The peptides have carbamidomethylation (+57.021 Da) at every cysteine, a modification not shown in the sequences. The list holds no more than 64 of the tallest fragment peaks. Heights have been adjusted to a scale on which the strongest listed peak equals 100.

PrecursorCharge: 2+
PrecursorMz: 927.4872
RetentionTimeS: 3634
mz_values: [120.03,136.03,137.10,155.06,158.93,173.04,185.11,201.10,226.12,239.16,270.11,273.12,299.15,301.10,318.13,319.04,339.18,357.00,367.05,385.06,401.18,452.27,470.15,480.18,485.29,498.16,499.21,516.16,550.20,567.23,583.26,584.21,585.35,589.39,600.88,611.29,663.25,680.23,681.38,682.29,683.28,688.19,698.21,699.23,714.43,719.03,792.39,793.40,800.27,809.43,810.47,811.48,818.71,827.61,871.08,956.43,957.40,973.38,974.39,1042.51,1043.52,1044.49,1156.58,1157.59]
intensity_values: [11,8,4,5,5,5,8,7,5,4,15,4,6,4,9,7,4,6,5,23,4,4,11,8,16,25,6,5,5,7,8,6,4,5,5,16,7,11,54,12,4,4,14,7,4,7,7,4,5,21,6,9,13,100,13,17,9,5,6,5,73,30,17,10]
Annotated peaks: 185.11 y1; 299.15 y2; 485.29 y4; 681.38 y6; 809.43 y7; 956.43 y8; 1043.52 y9; 1156.58 y10; 827.61 y15²⁺; 871.08 y16²⁺; 201.10 b2; 470.15 b5; 698.21 b7; 811.48 b8; 792.39 y7-NH3; 452.27 b5-H2O; 567.23 b6-H2O; 680.23 b7-H2O; 173.04 a2; 270.11 a3; 120.03 imm. F; 682.29 y6 M+1; 699.23 b7 M+1; 810.47 y7 M+1; 957.40 y8 M+1; 1044.49 y9 M+1; 1157.59 y10 M+1
Best match: LSPGDDLISFQPVSVNR[Label:13C(6)15N(4)] (99%)
Modifications: a heavy SILAC label on R17
Formula: C75[13C]6H130N18[15N]4O27
Theoretical neutral mass: 1852.9558 Da
Share of listed intensity explained: 66%
Bonds covered: 11 of 16
Source protein: U3 small nucleolar RNA-associated protein 8 (UTP8, P53276)

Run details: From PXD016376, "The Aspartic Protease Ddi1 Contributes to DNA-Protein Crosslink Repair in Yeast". Species of origin: Saccharomyces cerevisiae. The study asks whether the conserved aspartic protease Ddi1 helps repair DNA-protein crosslinks in budding yeast. Chromatin from yeast lacking WSS1 and DDI1, complemented with either wild-type DDI1 or the protease-dead ddi1-D220A and treated with hydroxyurea, was compared by SILAC proteomics. The peptides result from digestion with trypsin. Fragmentation: HCD; instrument: Orbitrap Fusion. Fragment m/z values are accurate only to about 0.5.